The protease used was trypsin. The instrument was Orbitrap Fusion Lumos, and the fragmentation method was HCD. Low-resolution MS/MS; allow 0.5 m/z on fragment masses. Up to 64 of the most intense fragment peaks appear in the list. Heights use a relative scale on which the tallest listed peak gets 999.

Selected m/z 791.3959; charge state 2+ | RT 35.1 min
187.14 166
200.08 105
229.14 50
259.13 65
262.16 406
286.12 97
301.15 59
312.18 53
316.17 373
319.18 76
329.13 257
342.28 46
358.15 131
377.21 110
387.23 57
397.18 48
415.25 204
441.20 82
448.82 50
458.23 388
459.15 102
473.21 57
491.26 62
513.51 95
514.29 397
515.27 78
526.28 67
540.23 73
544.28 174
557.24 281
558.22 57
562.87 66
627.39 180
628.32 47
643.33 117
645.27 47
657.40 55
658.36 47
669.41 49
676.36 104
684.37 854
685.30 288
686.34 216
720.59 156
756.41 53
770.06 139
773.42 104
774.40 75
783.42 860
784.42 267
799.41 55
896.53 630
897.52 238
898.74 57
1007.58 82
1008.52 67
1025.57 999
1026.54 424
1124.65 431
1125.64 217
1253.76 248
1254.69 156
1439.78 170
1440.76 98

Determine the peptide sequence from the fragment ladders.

The precursor at m/z 791.3959 with charge 2+ has a neutral mass of 1580.777 Da.

y fragments, read from the C-terminus, starting with one water and one proton (19.018):
y2 262.16: +243.14 = a gap that fits D + K/Q, or E + N, or G + W, or R + S (order open)
y3 377.21: +115.05 = D
y4 514.29: +137.08 = H
y5 627.39: +113.10 = L/I
y6 684.37: +56.98 = G
y7 783.42: +99.05 = V
y8 896.53: +113.11 = L/I
y9 1025.57: +129.04 = E
y10 1124.65: +99.08 = V
y11 1253.76: +129.11 = E
y(n) 1439.78: +186.02 = a gap that fits W, or A + D, or E + G, or S + V (order open)
Taking the last y ion from MH+ leaves 142.00 = a gap consistent with A + A

For the b series, read from the N-terminus and start from a proton (1.007):
b2 200.08: +199.07 = a gap that fits A + K/Q (order open)
b3 329.13: +129.05 = E
b4 458.23: +129.10 = E
b5 557.24: +99.01 = V
b6 686.34: +129.10 = E
b7 799.41: +113.07 = L/I

From b 200.08, y 1439.78 and the neutral mass: 57.07 = G

That gives [gap 142.00]GEEVELVGLHD[gap 243.14]; these steps do not settle the rest. Each L may be isoleucine.

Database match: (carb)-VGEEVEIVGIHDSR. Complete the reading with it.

Gap 142.00 -> (carb)-V (142.074)
Gap 243.14 -> SR (243.133)
Calculated mass 1580.779 Da; observed 1580.777 Da.

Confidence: 85%
Peak identities:
262.16 y2
377.21 y3
514.29 y4
627.39 y5
684.37 y6
783.42 y7
896.53 y8
448.82 y8^2
1025.57 y9
513.51 y9^2
1124.65 y10
562.87 y10^2
1253.76 y11
1439.78 y13
720.59 y13^2
200.08 b2
329.13 b3
458.23 b4
557.24 b5
686.34 b6
799.41 b7
1007.58 y9-H2O
312.18 b3-NH3
441.20 b4-NH3
540.23 b5-NH3
301.15 a3
459.15 b4 isotope
515.27 y4 isotope
558.22 b5 isotope
628.32 y5 isotope
685.30 y6 isotope
784.42 y7 isotope
897.52 y8 isotope
1026.54 y9 isotope
1125.64 y10 isotope
1254.69 y11 isotope
1440.76 y13 isotope